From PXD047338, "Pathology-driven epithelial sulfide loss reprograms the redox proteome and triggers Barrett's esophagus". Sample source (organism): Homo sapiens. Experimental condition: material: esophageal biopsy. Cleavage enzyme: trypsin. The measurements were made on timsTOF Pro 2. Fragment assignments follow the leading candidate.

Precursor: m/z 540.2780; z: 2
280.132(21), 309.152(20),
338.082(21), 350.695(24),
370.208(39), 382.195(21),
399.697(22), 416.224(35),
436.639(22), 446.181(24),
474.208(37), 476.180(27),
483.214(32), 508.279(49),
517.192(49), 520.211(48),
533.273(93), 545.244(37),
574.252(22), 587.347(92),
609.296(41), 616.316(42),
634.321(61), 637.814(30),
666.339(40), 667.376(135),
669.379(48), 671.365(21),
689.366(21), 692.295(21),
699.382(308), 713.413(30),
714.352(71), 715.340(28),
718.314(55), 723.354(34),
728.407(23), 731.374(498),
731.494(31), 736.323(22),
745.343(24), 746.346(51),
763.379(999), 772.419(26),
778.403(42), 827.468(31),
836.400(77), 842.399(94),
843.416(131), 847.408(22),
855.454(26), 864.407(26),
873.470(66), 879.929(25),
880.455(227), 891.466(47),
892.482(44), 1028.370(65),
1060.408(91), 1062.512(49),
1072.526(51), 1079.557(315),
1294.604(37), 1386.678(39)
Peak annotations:
* 382.195 = y7^2
* 609.296 = y5
* 666.339 = y6
* 689.366 = b7
* 699.382 = y7-CH4SO
* 746.346 = y7-NH3
* 763.379 = y7
* 836.400 = b8
* 891.466 = y8
* 1079.557 = prec
Candidate: STKPGFAM[+15.9949]PK 0.99
PTMs: oxidation on M8
Elemental formula: C48H78N12O14S
Calculated mass: 1078.5481 Da
Precursor mass error: -6.2 ppm
Intensity explained: 39%
Bonds covered: 6 of 9
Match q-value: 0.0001
Protein: Protein AHNAK2 (AHNAK2, Q8IVF2)
Organism: Homo sapiens
Measured neutral mass: 1078.541 Da
Further peaks fit a co-eluting peptide: GYQPTPAM[+15.9949]AK, 2+, precursor 540.26. Ions: y5 533.273, y6 634.321, b7 715.340, y7 731.374